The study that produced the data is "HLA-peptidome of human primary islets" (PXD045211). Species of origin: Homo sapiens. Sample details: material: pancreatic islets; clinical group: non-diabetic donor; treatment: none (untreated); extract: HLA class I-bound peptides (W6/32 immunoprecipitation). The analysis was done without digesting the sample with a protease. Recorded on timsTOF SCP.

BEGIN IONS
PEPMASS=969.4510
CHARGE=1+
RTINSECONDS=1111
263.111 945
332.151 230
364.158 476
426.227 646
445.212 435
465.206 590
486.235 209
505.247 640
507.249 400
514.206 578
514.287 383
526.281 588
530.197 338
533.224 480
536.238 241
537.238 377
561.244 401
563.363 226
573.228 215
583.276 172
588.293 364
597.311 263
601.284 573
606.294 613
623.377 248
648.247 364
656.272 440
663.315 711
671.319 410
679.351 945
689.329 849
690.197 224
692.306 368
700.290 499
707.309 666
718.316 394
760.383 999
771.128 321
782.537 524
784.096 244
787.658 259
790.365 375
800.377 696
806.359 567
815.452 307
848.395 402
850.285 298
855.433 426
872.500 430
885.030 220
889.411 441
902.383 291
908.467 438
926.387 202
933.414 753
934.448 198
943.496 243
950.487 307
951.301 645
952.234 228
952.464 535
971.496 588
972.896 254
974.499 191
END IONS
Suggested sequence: YAAQATTPM(ox) [99%]
PTMs: oxidation on M9
Theoretical neutral mass: 968.4273 Da
Precursor error: +16.9 ppm
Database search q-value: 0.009
Protein: RNA-binding protein 14 (RBM14, Q96PK6)
Location: 449-457
Species: Homo sapiens
Order taken from the database: A2-Q4, P8-M9
Peak annotations: 263.111 -> y2+; 364.158 -> y3+; 465.206 -> y4+; 505.247 -> b5+; 536.238 -> y5+; 588.293 -> b6-H2O+; 606.294 -> b6+; 689.329 -> b7-H2O+; 718.316 -> y7-NH3+; 806.359 -> y8+